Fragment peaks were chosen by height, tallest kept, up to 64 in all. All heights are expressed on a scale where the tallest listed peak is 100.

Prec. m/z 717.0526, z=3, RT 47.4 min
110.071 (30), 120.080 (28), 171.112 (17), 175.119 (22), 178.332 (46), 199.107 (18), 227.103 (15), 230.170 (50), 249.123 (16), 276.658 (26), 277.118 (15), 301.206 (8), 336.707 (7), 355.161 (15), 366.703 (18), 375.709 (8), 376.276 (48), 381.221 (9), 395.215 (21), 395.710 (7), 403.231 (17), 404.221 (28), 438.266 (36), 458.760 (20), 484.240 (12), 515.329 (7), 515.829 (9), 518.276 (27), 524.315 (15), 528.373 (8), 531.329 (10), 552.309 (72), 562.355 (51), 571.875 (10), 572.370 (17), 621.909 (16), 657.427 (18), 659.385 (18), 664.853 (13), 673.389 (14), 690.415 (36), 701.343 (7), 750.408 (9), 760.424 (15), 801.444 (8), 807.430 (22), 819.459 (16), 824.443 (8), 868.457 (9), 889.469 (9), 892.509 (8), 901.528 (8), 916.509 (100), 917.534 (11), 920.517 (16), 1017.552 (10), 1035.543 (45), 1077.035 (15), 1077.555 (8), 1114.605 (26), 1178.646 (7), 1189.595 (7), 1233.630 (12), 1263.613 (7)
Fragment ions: {"immonium H": 110.07, "int. GI": 171.11, "int. PT": 199.11, "int. PE": 227.10, "intact tag": 230.17, "b3 2+": 276.66, "b1": 301.21, "int. PEQ": 355.16, "b5-H2O 2+": 366.70, "b5 2+": 375.71, "y1": 376.28, "b6-H2O 2+": 395.22, "b6-NH3 2+": 395.71, "b6 2+": 404.22, "b2": 438.27, "y5 2+": 458.76, "int. PTGID": 484.24, "b8 2+": 518.28, "a3": 524.32, "b3": 552.31, "y2": 562.36, "y3-NH3": 673.39, "y3": 690.42, "b5": 750.41, "y4-H2O": 801.44, "b6": 807.43, "y4": 819.46, "y5": 916.51, "b7": 920.52, "y6": 1017.55, "b8": 1035.54, "y7": 1114.61, "b10": 1233.63}
Possible identities:
#1 [TMT6plex]-AHNPTGIDPTPEQWK[TMT6plex] (prob. 99%)
Modifications: a TMT 6/10/11-plex tag on the N-terminus and a TMT 6/10/11-plex tag on K15
Chemical formula: C91[13C]8H151N23[15N]2O28
Matched intensity: 68%
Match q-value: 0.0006
Source protein: Aspartate aminotransferase, cytoplasmic (GOT1, P17174)
Observed mass: 2148.136 Da

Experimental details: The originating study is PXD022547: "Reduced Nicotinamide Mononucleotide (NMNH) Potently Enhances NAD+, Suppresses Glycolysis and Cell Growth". This one is from Homo sapiens. Sample conditions: material: cultured cells. The proteins were cleaved with trypsin. The mass spectrometer used was Orbitrap Fusion Lumos, with HCD as the fragmentation method.